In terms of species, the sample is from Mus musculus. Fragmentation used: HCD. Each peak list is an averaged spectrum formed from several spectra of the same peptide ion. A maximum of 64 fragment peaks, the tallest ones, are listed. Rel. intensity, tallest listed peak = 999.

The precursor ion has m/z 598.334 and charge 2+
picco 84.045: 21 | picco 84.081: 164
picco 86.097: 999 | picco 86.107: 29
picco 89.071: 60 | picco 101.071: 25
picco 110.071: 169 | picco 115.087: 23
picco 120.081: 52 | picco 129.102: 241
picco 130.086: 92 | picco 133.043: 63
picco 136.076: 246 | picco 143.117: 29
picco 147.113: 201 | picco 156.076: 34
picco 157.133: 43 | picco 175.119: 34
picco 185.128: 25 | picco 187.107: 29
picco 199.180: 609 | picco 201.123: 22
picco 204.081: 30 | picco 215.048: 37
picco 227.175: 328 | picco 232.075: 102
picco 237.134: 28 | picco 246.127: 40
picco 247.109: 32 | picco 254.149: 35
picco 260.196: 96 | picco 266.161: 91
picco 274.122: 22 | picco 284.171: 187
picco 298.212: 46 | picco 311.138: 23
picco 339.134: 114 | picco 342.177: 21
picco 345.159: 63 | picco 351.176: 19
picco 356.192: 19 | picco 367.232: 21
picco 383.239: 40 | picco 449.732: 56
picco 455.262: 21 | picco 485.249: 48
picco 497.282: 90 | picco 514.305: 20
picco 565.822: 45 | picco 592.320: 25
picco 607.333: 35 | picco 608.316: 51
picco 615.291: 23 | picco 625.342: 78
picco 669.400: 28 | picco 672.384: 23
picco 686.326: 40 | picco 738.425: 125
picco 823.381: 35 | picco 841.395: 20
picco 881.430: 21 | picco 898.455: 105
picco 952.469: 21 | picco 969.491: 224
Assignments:
* 84.045 = immonium Q-NH3
* 84.081 = immonium K-NH3
* 86.097 = immonium L/I
* 101.071 = immonium Q
* 110.071 = immonium H
* 129.102 = y1-H2O
* 130.086 = y1-NH3
* 133.043 = immonium C(cam)
* 147.113 = y1
* 157.133 = int(LA-CO)
* 185.128 = int(LA)
* 199.180 = a2
* 204.081 = int(AC(+57.02)-CO)
* 227.175 = b2
* 232.075 = int(AC(+57.02))
* 237.134 = int(VH)
* 246.127 = int(C(+57.02)L-CO)
* 266.161 = y2-H2O
* 274.122 = int(C(+57.02)L)
* 284.171 = y2
* 298.212 = b3
* 342.177 = int(QNV)
* 345.159 = int(LAC(+57.02))
* 351.176 = int(NVH)
* 356.192 = int(LQN)
* 383.239 = y3
* 449.732 = y7(2+)
* 455.262 = int(LQNV)
* 485.249 = y8(2+)
* 497.282 = y4
* 608.316 = y5-NH3
* 625.342 = y5
* 738.425 = y6
* 881.430 = y7-NH3
* 898.455 = y7
* 952.469 = y8-NH3
* 969.491 = y8
Likeliest peptide: LLAC(+57.02)LQNVHK (confident)
Elemental formula: C52H90N16O14S; Monoisotopic mass: 1194.6543 Da; Bonds covered: 8 of 9; Species: Mus musculus; Residues the ladder does not order: none